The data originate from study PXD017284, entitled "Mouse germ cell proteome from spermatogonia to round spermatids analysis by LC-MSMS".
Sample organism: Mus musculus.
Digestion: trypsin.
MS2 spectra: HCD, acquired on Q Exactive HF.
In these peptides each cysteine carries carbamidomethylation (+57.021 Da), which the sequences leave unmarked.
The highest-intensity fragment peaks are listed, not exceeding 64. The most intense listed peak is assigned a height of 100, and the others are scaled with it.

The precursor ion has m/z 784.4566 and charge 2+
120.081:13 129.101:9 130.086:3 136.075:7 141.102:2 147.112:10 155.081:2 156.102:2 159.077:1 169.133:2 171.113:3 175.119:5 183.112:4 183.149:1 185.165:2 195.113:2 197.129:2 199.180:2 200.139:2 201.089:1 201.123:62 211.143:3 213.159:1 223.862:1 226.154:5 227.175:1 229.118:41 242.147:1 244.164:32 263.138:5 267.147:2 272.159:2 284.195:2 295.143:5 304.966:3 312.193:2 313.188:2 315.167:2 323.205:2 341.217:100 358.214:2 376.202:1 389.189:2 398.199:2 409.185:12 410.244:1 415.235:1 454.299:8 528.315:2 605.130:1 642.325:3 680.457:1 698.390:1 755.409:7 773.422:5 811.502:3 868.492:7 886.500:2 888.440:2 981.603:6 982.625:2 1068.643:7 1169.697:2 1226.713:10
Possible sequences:
1. DLLGTSGLMLLLPPK	99%
Mods: none | Formula: C72H126N16O20S | Monoisotopic mass: 1566.9055 Da | Error: -4.4 ppm | Matched intensity: 73% | Cleavages seen: 11 of 14 | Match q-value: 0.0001 | Source protein: Germinal-center associated nuclear protein (Mcm3ap, Q9WUU9) | Species: Mus musculus | Observed mass: 1566.899 Da | Order not shown by the fragments: D1-L2, G7-L8
Peaks accounted for: 129.101 y1-18; 130.086 y1-17; 147.112 y1; 159.077 internal GT; 171.113 internal LG; 183.149 internal LP-28; 195.113 internal PP; 199.180 internal LL-28; 201.123 a2; 211.143 internal LP; 226.154 y2-18; 227.175 internal LL; 229.118 b2; 244.164 y2; 272.159 internal LGT; 284.195 internal LLG; 323.205 y3-18; 341.217 y3; 358.214 internal LML; 415.235 internal GLML; 454.299 y4; 680.457 y6; 811.502 y7; 888.440 b9; 981.603 y9; 1068.643 y10; 1169.697 y11; 1226.713 y12